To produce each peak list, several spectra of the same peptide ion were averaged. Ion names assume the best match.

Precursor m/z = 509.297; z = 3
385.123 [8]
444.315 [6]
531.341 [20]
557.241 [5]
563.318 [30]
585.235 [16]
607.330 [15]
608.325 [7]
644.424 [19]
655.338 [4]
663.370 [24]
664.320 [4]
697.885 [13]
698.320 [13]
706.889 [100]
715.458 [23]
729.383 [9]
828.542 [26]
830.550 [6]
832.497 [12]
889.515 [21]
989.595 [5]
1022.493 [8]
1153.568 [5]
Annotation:
444.315: y4+
531.341: y5+
644.424: y6+
715.458: y7+
828.542: y8+
563.318: y10++
663.370: y12++
706.889: y13++
698.320: b6+
697.885: y13-H2O++
385.123: int SHC[Carbamidomethyl]
Peptide: LSLSHC[Carbamidomethyl]LALSALIK (confidence 99%)
Calculated monoisotopic mass: 1524.8698 Da
Order not shown by the fragments: L3-S4, H5-C6, A11-K14

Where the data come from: Sample: Zea mays. The spectra were recorded with CID fragmentation.